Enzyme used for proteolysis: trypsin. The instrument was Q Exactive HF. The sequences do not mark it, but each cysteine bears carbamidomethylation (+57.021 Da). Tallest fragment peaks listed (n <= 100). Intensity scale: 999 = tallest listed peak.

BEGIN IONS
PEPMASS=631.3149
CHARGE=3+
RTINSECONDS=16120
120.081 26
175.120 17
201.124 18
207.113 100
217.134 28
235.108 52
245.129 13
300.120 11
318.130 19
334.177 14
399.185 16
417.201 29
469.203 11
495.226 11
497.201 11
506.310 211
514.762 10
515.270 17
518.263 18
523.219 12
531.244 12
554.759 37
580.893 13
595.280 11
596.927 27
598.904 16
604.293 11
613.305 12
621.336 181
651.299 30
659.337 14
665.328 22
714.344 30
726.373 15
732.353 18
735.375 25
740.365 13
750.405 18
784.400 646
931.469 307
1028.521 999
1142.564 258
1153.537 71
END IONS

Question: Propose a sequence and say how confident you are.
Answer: SFVTTDVNPFYDAFIR [firm]

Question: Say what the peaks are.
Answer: 1028.521 [y8] | 784.400 [y6] | 931.469 [y7] | 1142.564 [y9] | 506.310 [y4] | 621.336 [y5] | 207.113 [a2] | 235.108 [b2] | 651.299 [b6] | 417.201 [int. VTTD] | 217.134 [int. PF-CO] | 120.081 [immonium F] | 318.130 [int. TTD] | 518.263 [b5-H2O] | 732.353 [b7-H2O] | 201.124 [int. VT] | 175.120 [y1] | 334.177 [b3] | 245.129 [int. PF] | 523.219 [int. PFYD] | 497.201 [int. FYDA] | 300.120 [int. TTD-H2O] | 514.762 [y8^2]

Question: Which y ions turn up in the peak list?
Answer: y1, y4, y5, y6, y7, y8 and y9.

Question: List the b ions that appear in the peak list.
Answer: b2, b3 and b6.